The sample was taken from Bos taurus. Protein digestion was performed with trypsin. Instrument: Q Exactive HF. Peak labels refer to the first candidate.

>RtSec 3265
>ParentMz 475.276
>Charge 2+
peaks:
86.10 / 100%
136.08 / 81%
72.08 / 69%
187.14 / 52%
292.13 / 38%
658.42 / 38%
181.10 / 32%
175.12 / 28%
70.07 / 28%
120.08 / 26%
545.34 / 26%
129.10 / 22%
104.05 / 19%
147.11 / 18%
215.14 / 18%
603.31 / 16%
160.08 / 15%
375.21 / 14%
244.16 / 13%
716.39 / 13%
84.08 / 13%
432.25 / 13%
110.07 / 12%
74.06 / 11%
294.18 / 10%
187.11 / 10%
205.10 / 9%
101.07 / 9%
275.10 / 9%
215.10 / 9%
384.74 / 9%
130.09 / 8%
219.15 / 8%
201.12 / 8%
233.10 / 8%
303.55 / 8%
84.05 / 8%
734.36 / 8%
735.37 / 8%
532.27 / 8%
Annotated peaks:
84.05: immonium Q-NH3
86.10: immonium L/I
101.07: immonium Q
136.08: immonium Y
175.12: y1
201.12: internal-IS
275.10: b2-NH3
292.13: b2
384.74: y7-H2O 2+
432.25: y4
545.34: y5
658.42: y6
Peptide: YQIISGLR, almost certain
Modified residues: none
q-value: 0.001
Taxon: Bos taurus
Neutral mass: 948.537 Da